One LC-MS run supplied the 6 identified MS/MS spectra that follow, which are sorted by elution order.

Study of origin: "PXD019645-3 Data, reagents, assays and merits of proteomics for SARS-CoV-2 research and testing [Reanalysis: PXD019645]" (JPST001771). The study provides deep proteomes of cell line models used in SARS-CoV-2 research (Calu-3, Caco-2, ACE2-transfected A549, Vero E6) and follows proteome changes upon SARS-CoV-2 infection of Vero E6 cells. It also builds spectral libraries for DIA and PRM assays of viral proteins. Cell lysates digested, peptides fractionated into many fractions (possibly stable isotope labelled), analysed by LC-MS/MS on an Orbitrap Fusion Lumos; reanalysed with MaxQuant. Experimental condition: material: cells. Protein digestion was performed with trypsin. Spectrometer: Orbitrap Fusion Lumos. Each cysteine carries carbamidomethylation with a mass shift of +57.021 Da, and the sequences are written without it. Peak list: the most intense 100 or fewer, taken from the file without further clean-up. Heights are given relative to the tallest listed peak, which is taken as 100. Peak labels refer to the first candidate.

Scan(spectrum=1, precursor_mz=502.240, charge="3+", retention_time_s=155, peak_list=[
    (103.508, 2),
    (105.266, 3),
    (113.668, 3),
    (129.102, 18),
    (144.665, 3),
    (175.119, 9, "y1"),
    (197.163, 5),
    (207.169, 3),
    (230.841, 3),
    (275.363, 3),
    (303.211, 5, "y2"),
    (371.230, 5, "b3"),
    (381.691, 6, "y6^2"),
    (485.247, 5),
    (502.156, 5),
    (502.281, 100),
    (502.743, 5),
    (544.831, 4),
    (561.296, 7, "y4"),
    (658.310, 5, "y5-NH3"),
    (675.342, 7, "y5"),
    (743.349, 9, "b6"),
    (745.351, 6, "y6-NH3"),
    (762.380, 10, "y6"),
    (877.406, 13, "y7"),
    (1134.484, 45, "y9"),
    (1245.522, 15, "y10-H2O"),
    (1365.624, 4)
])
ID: KLEPCDSNEEKR
Probability correct: 99%

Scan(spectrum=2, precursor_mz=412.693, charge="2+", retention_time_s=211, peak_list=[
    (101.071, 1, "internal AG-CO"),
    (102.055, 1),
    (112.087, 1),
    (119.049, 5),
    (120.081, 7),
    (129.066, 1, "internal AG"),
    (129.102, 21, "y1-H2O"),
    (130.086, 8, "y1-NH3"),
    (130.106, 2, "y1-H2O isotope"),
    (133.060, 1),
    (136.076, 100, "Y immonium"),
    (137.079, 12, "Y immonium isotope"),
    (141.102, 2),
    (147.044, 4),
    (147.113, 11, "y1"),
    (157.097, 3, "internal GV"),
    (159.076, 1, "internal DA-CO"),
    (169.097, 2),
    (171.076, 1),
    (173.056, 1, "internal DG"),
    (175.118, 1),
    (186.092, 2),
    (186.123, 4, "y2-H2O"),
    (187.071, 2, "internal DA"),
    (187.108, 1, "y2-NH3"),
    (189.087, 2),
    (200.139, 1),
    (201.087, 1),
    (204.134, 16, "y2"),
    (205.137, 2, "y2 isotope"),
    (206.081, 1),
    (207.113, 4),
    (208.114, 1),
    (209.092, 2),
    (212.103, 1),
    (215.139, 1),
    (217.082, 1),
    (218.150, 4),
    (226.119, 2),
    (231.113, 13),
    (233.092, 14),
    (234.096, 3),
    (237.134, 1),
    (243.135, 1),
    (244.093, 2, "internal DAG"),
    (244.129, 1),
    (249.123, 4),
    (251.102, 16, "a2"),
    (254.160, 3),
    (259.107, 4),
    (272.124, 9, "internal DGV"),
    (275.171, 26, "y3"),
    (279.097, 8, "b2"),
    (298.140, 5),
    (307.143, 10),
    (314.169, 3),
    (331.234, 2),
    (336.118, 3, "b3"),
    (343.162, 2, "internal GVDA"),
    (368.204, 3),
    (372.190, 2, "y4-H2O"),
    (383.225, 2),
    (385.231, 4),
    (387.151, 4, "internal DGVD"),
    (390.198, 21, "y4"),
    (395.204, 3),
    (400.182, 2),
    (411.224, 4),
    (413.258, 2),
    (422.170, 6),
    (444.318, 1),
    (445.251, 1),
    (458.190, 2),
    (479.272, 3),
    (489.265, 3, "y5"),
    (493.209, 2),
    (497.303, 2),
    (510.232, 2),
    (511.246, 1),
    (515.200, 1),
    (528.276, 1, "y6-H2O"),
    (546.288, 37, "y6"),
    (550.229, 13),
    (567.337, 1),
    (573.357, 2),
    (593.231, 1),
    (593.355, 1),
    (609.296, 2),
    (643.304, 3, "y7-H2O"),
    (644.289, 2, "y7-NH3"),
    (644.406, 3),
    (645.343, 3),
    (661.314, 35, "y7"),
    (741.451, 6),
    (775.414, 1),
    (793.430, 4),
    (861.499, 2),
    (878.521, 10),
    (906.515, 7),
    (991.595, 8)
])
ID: YDGVDAGK
Probability correct: 99%

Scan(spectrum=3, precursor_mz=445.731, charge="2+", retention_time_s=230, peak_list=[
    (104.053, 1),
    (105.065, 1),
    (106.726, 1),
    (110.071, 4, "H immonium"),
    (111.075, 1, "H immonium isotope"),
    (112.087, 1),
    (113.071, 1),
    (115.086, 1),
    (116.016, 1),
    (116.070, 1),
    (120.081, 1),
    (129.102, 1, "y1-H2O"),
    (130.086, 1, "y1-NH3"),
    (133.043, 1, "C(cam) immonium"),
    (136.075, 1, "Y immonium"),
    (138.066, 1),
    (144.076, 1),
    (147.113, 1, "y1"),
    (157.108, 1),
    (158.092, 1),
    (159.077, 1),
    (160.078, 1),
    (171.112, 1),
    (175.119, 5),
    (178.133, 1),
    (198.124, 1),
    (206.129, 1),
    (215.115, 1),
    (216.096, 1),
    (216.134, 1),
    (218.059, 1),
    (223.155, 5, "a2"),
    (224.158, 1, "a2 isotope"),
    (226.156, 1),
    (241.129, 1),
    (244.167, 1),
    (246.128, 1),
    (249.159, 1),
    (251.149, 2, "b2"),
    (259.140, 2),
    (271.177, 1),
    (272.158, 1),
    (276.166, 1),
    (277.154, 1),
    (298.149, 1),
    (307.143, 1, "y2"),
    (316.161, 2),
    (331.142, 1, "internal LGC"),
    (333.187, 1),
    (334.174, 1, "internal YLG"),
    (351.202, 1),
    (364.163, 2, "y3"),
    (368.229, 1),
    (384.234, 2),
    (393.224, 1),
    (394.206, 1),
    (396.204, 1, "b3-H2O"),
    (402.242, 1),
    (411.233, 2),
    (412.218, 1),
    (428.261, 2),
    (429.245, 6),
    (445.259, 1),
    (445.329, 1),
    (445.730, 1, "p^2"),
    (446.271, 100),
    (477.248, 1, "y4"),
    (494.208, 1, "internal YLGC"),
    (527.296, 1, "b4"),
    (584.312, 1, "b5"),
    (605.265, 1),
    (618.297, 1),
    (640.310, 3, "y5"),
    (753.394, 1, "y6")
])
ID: HIYLGCK
Probability correct: 99%

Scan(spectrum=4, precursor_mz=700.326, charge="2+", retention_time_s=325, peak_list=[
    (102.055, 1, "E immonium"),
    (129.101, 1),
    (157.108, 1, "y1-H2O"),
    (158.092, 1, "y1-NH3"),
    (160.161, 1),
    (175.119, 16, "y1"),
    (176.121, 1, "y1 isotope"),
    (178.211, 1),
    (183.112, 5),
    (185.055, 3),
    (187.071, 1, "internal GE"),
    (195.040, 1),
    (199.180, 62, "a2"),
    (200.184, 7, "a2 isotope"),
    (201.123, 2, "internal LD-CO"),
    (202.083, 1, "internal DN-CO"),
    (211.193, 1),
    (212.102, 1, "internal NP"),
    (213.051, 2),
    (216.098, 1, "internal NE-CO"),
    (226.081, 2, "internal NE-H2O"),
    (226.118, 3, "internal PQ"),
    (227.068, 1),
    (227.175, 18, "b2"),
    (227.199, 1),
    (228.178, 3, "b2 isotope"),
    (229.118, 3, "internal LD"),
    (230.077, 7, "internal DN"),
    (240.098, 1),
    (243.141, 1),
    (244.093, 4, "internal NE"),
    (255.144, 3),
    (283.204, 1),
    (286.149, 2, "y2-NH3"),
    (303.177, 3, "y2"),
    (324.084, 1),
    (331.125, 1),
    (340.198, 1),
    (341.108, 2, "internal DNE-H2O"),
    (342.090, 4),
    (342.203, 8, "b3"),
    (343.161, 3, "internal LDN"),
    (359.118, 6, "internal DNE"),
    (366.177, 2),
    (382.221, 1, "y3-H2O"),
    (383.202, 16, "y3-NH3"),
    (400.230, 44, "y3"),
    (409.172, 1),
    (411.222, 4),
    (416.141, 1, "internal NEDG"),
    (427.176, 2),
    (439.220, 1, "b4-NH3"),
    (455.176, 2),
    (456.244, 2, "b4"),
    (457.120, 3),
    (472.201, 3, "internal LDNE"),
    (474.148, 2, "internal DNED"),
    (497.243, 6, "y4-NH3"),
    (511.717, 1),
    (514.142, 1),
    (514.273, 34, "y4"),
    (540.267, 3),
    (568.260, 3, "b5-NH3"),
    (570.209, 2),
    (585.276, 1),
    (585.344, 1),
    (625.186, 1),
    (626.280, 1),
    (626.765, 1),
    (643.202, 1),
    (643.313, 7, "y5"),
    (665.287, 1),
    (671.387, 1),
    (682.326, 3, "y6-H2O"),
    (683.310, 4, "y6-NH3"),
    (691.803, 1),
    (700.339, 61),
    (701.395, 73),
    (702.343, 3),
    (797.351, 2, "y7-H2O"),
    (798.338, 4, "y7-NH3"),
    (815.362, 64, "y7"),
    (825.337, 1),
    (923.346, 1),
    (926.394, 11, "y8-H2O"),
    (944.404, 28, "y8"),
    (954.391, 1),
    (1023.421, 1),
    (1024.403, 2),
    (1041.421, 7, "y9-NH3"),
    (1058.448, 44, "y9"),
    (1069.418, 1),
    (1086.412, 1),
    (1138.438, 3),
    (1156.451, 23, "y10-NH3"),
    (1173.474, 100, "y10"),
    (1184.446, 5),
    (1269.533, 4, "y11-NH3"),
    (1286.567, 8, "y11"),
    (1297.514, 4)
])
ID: LLDNEDGENPQR
Probability correct: 99%

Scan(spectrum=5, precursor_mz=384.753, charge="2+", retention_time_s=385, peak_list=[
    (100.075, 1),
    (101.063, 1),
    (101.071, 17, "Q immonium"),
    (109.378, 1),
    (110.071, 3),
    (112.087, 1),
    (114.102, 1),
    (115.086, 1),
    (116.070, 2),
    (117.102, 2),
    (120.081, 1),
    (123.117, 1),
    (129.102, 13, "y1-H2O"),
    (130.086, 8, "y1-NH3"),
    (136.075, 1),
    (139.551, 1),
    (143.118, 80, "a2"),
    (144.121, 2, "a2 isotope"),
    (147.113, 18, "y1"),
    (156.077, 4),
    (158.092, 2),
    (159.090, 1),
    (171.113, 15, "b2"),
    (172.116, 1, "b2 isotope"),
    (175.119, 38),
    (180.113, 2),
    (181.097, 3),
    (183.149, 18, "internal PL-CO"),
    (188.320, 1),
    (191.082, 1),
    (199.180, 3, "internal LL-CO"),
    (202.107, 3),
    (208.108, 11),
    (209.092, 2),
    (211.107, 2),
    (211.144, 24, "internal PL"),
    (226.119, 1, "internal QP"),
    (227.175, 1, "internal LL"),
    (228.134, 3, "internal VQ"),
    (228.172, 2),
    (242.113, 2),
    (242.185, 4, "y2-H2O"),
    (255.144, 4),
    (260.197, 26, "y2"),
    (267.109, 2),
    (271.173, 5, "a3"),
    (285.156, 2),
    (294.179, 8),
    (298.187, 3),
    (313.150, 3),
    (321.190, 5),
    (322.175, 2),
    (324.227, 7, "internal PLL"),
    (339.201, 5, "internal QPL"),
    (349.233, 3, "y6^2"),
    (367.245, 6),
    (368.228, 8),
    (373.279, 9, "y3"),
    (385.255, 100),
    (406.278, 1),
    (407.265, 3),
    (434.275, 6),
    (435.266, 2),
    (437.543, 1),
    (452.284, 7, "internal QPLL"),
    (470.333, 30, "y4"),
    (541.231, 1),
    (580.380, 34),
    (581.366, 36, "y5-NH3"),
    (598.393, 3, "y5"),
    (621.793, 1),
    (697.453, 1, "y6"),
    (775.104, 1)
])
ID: AVQPLLK
Probability correct: 99%

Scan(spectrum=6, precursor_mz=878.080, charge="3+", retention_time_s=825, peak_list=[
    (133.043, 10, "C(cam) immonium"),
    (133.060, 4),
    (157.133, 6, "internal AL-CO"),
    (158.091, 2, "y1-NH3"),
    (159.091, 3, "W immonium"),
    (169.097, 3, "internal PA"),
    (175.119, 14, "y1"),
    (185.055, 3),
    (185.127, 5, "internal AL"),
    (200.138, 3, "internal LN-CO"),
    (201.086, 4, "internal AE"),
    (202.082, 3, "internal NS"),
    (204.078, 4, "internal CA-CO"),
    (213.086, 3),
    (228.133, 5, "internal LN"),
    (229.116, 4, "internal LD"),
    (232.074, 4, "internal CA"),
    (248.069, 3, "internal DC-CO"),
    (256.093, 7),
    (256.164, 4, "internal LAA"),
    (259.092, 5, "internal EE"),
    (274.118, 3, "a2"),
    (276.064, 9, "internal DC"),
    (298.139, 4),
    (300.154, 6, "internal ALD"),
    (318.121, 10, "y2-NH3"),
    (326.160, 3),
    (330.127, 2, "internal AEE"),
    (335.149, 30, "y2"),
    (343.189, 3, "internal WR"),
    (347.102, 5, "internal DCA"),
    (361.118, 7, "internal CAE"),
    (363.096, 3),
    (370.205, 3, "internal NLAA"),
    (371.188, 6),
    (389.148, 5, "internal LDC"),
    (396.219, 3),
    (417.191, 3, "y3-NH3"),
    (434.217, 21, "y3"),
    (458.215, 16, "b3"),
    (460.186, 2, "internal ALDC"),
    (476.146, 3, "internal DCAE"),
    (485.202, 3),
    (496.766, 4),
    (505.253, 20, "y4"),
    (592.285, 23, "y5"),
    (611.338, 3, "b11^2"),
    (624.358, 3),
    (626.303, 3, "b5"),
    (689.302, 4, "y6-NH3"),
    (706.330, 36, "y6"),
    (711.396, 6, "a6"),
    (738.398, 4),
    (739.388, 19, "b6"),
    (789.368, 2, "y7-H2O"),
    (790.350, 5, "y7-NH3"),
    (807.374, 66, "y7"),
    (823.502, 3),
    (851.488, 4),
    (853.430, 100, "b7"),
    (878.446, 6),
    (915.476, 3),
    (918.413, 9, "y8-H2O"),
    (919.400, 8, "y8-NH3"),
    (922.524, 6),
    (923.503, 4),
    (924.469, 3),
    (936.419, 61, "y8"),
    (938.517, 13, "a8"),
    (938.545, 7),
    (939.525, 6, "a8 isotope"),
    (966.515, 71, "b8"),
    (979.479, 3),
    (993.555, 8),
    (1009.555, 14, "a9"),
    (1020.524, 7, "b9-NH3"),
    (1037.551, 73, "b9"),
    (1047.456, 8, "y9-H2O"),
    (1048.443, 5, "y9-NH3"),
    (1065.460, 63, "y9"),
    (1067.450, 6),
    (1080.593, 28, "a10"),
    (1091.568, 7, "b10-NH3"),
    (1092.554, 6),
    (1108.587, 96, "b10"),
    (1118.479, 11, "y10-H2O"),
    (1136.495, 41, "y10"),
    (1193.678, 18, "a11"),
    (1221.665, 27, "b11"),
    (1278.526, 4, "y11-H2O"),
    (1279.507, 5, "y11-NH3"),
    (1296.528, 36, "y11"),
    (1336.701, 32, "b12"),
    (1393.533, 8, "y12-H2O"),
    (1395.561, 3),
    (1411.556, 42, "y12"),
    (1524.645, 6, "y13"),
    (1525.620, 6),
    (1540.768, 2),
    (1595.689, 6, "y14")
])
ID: DWRPALNLAALDCAEETNSAVCR
Probability correct: 99%